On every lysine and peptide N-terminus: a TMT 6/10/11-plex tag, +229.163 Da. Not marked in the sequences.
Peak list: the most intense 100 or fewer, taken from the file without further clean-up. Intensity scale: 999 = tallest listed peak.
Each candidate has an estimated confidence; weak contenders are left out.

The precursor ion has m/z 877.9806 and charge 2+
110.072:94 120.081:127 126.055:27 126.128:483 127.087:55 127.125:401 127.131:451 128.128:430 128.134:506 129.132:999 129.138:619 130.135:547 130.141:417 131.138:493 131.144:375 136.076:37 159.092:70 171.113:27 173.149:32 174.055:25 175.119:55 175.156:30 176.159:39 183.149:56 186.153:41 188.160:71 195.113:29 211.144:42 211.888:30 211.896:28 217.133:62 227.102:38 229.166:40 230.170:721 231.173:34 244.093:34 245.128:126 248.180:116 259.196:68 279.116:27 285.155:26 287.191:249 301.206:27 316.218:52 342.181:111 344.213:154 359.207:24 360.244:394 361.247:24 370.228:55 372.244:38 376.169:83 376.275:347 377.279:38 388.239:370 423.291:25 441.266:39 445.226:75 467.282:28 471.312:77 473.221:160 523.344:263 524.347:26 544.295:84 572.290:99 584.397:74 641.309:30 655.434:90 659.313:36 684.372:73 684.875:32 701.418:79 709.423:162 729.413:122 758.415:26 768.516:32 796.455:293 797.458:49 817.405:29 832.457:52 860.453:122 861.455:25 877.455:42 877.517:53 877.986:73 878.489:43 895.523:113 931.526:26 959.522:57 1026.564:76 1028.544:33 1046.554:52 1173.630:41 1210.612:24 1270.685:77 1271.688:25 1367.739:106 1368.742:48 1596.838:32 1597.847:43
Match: GTPPFMVSWFK
Estimated probability: 99%
Other contenders: n/a
Modified residues: only the fixed ones
Elemental formula: C80[13C]8H129N15[15N]2O18S
Monoisotopic mass: 1753.9631 Da
Precursor error: -9.4 ppm
Measured neutral mass: 1753.947 Da
Ion assignments:
129.132	reporter ion
230.170	whole tag
129.138	reporter ion
130.135	reporter ion
128.134	reporter ion
131.138	reporter ion
126.128	reporter ion
127.131	reporter ion
128.128	reporter ion
130.141	reporter ion
127.125	reporter ion
360.244	a(2)
131.144	reporter ion
388.239	b(2)
376.275	y(1)
796.455	y(4)
523.344	y(2)
287.191	b(1)
709.423	y(3)
473.221	internal PPFM
120.081	F immonium
245.128	internal PF
729.413	b(5)
860.453	b(6)
895.523	y(5)
342.181	internal PPF
1367.739	y(9)
572.290	internal PPFMV
376.169	internal PFM
701.418	a(5)
1270.685	y(8)
1026.564	y(6)
684.372	y(9)^2
877.986	p^2
159.092	W immonium
259.196	a(1)
217.133	internal PF-CO
959.522	b(7)
370.228	b(2)-H2O
832.457	a(6)
1046.554	b(8)
797.458	y(4) iso1
1368.742	y(9) iso1
878.489	p^2 iso1
1173.630	y(7)
377.279	y(1) iso1
231.173	whole tag iso1
1028.544	b(8)-H2O
684.875	y(9)^2 iso1
195.113	internal PP
467.282	b(3)-H2O
279.116	internal FM
524.347	y(2) iso1
931.526	a(7)
1271.688	y(8) iso1
861.455	b(6) iso1
361.247	a(2) iso1

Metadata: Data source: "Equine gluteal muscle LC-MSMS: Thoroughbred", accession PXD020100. Organism of origin: Equus caballus. Experimental condition: strain: Thoroughbred; material: gluteus medius muscle; mixed groups: 5 RER-susceptible and 5 control horses in one TMT11 multiplex. Cleavage enzyme: trypsin. These spectra were measured on Q Exactive HF.